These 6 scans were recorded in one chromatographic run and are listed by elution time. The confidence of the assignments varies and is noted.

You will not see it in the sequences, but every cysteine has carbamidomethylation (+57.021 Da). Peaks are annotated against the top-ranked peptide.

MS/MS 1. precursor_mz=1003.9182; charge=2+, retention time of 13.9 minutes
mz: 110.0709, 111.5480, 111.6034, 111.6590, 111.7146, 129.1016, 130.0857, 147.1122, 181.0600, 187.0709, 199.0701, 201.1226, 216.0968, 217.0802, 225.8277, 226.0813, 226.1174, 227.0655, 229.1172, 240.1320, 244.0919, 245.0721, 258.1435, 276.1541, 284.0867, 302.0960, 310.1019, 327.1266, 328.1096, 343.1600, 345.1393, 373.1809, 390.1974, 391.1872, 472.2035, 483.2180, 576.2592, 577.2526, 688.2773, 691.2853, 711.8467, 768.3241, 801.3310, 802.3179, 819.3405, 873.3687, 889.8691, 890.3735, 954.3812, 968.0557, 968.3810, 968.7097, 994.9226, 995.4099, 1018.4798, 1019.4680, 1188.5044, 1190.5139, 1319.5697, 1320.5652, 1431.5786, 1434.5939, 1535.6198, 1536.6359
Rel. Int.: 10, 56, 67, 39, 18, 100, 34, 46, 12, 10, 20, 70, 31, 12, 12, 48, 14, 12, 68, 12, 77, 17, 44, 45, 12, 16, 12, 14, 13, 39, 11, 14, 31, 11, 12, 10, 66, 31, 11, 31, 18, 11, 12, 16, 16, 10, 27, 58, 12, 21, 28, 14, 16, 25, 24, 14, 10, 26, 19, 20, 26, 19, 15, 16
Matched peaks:
147.11  y1
276.15  y2
390.20  y3
576.26  y5
691.29  y6
819.34  y7
890.37  y8
1018.48  y9
1190.51  y11
1319.57  y12
1434.59  y13
1535.62  y14
768.32  y14^2+
889.87  y16^2+
954.38  y17^2+
229.12  b2
343.16  b3
472.20  b4
688.28  b6
1188.50  b11
1431.58  b13
129.10  y1-H2O
130.09  y1-NH3
258.14  y2-H2O
801.33  y7-H2O
802.32  y7-NH3
873.37  y8-NH3
201.12  a2
994.92  precursor-H2O^2+
995.41  precursor-NH3^2+
187.07  EG internal
199.07  TD-H2O internal
216.10  EN-CO internal
217.08  TD internal
226.08  EN-H2O internal
244.09  EN internal
284.09  DEG-H2O internal
302.10  DEG internal
327.13  NET-H2O internal
345.14  NET internal
1320.57  y12 isotope
1536.64  y14 isotope
Shortlist:
1. VENETDEGDKAQDGENEK, very strong, 99%
Formula: C78H123N23O39
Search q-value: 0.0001
Order taken from the database: G8-D9, G14-E15

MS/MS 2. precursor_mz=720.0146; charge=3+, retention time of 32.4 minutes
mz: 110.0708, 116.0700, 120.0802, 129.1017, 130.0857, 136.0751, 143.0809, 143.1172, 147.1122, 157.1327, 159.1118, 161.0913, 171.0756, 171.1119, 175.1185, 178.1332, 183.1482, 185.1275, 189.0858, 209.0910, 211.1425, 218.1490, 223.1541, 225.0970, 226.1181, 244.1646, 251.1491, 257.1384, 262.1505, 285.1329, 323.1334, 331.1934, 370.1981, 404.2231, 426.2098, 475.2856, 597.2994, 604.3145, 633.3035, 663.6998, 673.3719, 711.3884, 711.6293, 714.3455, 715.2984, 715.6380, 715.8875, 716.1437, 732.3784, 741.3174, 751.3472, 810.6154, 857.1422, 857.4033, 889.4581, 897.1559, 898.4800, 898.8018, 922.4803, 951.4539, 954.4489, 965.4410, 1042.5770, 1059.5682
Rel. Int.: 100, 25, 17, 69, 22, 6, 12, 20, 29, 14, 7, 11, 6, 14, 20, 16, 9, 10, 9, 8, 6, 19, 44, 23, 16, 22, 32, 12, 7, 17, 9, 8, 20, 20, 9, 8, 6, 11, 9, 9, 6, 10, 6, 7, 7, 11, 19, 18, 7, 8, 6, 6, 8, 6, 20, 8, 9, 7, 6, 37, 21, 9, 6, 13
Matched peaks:
147.11  y1
244.16  y2
331.19  y3
741.32  y6
951.45  y8
597.30  y10^2+
954.45  y16^2+
251.15  b2
751.35  b6
965.44  b8
129.10  y1-H2O
130.09  y1-NH3
370.20  b3-H2O
223.15  a2
714.35  precursor-NH3^3+
110.07  imm(H)
120.08  imm(F)
136.08  imm(Y)
Shortlist:
1. HIHFSEVDNKPLCSYSPK, strong, 90%
Formula: C96H144N26O29S
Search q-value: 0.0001
Order taken from the database: H1-I2, H3-E6, V7-D8, N9-K10, P11-L12, C13-Y15

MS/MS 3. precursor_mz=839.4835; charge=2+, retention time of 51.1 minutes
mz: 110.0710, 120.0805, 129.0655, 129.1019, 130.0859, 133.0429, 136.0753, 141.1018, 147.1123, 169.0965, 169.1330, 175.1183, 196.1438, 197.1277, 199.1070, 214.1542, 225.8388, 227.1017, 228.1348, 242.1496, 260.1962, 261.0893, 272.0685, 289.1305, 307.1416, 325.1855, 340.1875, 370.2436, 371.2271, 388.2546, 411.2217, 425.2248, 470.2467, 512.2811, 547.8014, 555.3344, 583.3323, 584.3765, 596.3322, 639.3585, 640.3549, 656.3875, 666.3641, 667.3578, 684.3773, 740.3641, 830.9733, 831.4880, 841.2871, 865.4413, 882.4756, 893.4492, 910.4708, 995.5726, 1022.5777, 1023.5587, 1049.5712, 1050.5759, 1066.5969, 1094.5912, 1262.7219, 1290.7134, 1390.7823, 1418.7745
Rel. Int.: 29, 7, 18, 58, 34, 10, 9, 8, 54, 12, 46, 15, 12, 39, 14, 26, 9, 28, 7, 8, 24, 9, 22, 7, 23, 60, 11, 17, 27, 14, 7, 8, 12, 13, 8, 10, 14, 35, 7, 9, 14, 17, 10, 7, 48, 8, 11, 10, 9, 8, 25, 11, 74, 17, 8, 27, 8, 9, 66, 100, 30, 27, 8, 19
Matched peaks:
147.11  y1
260.20  y2
388.25  y3
584.38  y5
470.25  b5
583.33  b6
684.38  b7
910.47  b9
1023.56  b10
512.28  b10^2+
1094.59  b11
547.80  b11^2+
596.33  b12^2+
1290.71  b13
1418.77  b14
129.10  y1-H2O
130.09  y1-NH3
370.24  y3-H2O
371.23  y3-NH3
1262.72  y12-NH3
666.36  b7-H2O
667.36  b7-NH3
893.45  b9-NH3
555.33  a6
882.48  a9
1066.60  a11
1390.78  a14
830.97  precursor-NH3^2+
129.07  AG internal
141.10  AP-CO internal
169.10  AP internal
169.13  PV-CO internal
197.13  PV internal
199.11  TP internal
214.15  QI-CO internal
227.10  PE internal
228.13  VQ internal
242.15  QI internal
325.19  PVQ internal
340.19  PEL internal
411.22  PELA internal
Shortlist:
1. RAGNALTPELAPVQIK, very strong, 99%
Formula: C74H128N22O22
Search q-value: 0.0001
Order taken from the database: R1-A5, P8-E9

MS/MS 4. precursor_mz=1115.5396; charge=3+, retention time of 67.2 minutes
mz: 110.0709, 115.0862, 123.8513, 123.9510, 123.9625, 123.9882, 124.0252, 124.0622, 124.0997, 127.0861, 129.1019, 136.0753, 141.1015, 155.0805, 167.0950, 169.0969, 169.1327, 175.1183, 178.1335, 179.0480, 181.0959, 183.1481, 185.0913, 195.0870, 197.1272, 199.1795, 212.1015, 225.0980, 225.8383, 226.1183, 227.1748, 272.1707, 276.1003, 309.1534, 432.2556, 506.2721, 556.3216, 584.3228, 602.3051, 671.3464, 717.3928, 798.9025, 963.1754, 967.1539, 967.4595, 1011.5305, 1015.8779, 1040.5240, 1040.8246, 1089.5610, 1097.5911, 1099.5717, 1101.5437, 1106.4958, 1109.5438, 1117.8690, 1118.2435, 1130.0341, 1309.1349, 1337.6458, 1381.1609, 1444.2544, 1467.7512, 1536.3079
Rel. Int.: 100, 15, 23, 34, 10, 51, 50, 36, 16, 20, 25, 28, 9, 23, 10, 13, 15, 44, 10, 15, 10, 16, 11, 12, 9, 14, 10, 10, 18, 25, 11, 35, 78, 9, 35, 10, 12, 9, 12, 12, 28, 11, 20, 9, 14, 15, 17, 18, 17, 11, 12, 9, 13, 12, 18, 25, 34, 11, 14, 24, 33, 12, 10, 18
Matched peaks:
175.12  y1
432.26  y4
798.90  y14^2+
1309.13  y24^2+
1337.65  y25^2+
1381.16  y26^2+
227.17  b2
584.32  b5
671.35  b6
199.18  a2
556.32  a5
1109.54  precursor-H2O^3+
110.07  imm(H)
136.08  imm(Y)
Shortlist:
1. ILYGHSGPVYGASFSPDRNYLLSSSEDGTVR, weak, 60%
2. anything else, weak, 40%

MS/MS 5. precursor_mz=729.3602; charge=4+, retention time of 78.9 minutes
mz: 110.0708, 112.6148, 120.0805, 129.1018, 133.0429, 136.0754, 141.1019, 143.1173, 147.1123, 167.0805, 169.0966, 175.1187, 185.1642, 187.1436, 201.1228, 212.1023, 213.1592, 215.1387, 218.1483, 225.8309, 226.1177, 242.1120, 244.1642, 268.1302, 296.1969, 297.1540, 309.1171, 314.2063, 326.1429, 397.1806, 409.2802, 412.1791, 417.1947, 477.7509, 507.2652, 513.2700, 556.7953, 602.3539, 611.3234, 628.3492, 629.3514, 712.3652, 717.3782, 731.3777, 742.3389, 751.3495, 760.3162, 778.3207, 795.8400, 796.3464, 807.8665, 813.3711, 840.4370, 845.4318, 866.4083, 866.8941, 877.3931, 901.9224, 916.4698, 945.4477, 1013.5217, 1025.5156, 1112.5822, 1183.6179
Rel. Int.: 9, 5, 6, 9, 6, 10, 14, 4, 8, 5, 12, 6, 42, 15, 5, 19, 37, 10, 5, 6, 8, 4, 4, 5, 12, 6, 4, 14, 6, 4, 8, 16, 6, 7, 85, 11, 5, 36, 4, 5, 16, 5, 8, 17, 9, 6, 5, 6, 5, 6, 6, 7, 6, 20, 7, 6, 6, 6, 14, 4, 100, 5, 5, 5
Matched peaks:
147.11  y1
218.15  y2
602.35  y6
717.38  y7
845.43  y9
916.47  y10
1013.52  y11
507.27  y11^2+
1112.58  y12
556.80  y12^2+
1183.62  y13
945.45  y20^2+
213.16  b2
314.21  b3
629.35  b6
840.44  b8
1025.52  b10
129.10  y1-H2O
201.12  y2-NH3
296.20  b3-H2O
409.28  b4-H2O
185.16  a2
141.10  PA-CO internal
169.10  PA internal
187.14  TI-CO internal
212.10  PN internal
215.14  TI internal
226.12  PAG internal
297.15  PAGA internal
326.14  PNN internal
397.18  PNNA internal
412.18  PAGAD internal
417.19  TISD internal
133.04  imm(C(cam))
Shortlist:
1. IVTISDPNNAGCSATMVAVPAGADPSTVAK, strong, 90%
Formula: C122H204N34O44S2
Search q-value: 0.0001
Order taken from the database: I1-V2, I4-D6, P7-N8, N9-A10, G11-V17, G22-A23, P25-V28

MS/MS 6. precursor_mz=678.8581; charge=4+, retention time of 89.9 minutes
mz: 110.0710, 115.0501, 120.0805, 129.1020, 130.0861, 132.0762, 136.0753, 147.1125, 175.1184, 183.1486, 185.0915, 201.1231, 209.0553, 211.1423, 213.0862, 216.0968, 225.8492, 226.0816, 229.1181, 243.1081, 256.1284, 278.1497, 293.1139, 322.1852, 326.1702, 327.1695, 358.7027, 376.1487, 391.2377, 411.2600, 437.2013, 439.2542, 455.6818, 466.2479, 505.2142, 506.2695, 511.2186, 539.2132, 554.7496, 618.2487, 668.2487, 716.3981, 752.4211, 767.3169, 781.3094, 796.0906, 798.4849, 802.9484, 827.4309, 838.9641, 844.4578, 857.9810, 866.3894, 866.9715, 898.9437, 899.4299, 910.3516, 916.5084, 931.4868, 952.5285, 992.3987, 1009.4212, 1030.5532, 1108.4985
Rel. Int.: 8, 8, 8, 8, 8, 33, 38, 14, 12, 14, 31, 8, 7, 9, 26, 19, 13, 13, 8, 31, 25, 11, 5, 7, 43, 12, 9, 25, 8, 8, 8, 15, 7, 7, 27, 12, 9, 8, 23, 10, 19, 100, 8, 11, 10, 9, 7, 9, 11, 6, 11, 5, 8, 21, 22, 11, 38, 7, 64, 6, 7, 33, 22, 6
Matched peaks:
175.12  y1
752.42  y16^2+
802.95  y17^2+
866.97  y19^2+
916.51  y20^2+
796.09  y28^3+
185.09  b2
256.13  b3
327.17  b4
136.08  imm(Y)
Shortlist:
1. [+42.0106]-AAAAGGGGPGTAVGATGSGIAAAAAGLAVYRR, strong, 90%
Formula: C115H190N38O38
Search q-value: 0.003
Order taken from the database: A1-A2, G5-A12, G14-A15, G17-R31

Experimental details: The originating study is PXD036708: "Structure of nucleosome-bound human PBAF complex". Derived from Homo sapiens. The proteins had been digested by trypsin. Acquisition details: instrument Q Exactive, fragmentation HCD.